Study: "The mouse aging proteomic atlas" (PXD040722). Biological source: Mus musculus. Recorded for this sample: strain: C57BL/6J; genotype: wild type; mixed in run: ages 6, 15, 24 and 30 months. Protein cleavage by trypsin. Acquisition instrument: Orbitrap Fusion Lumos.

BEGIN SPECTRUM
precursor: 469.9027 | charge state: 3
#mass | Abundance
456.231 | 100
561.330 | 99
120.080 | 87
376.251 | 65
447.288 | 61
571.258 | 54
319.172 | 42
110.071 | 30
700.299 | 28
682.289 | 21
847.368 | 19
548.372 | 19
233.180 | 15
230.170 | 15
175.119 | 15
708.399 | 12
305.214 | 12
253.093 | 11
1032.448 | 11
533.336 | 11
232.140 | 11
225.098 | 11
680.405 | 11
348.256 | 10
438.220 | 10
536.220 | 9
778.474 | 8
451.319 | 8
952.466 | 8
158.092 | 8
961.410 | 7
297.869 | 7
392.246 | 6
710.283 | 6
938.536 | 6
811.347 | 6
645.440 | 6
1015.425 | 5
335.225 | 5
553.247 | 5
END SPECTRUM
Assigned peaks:
110.071	imm. H
120.080	imm. F
158.092	y_1-NH3
175.119	y_1
225.098	int(HS)
232.140	y_2
253.093	int(N[+0.9840]H)
305.214	intact tag
319.172	y_3
348.256	a_1
376.251	b_1
438.220	y_4-H2O
447.288	b_2
456.231	y_4
533.336	a_3
553.247	y_5-H2O
561.330	b_3
571.258	y_5
680.405	a_4
682.289	y_6-H2O
700.299	y_6
708.399	b_4
847.368	y_7
952.466	b_6
961.410	y_8
1015.425	y_9-NH3
1032.448	y_9
What it could be:
1) [+304.2071]-AANFEN[+0.9840]HSGR (high)
PTMs: a TMTpro tag on the N-terminus and deamidation on N6; Calculated monoisotopic mass: 1406.6863 Da; Explained intensity: 87%; Cleavages seen: 9 of 9; Measured neutral mass: 1406.686 Da